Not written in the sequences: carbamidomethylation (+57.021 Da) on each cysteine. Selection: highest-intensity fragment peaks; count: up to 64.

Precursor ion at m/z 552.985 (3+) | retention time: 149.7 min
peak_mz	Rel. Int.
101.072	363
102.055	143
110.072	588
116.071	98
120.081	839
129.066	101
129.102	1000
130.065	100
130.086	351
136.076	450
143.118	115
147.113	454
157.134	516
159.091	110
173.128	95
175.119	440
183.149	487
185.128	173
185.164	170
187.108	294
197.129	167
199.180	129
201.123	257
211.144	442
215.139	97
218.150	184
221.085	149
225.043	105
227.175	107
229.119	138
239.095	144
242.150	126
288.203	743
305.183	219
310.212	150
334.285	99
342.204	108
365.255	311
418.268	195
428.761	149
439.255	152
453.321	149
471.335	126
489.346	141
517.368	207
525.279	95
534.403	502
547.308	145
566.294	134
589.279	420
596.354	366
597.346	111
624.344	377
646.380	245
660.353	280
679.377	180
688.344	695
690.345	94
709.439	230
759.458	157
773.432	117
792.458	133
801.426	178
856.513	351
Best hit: M(ox)RDGLVIPLVELSAK - 99%
Mods: oxidation on M1 | Molecular formula: C73H129N19O22S | Theoretical neutral mass: 1655.9280 Da | Matched intensity: 39% | Observed mass: 1655.933 Da | Order taken from the database: M1-L5
Annotation:
  147.113 y(1)+
  218.150 y(2)+
  305.183 y(3)+
  418.268 y(4)+
  547.308 y(5)+
  646.380 y(6)+
  759.458 y(7)+
  856.513 y(8)+
  428.761 y(8)++
  589.279 b(5)+
  688.344 b(6)+
  801.426 b(7)+
  129.102 y(1)-H2O+
  130.086 y(1)-NH3+
  201.123 y(2)-NH3+
  525.279 b(5)-CH4SO+
  624.344 b(6)-CH4SO+
  660.353 a(6)+
  773.432 a(7)+
  310.212 int VIP
  342.204 int LVE
  439.255 int PLVE
  102.055 imm. E

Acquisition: Origin (species): Homo sapiens. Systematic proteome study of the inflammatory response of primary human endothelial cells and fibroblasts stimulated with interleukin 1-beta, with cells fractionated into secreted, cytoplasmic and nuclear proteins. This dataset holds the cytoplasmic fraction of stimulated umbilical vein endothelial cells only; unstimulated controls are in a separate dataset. Recorded for this sample: strain: HUVEC (primary human umbilical vein endothelial cells); material: endothelial cells; treatment: interleukin 1-beta; extract: cytoplasmic fraction; method: Q Exactive, data-dependent acquisition, label-free. Digestion protease: trypsin. Note that fragmentation was by HCD.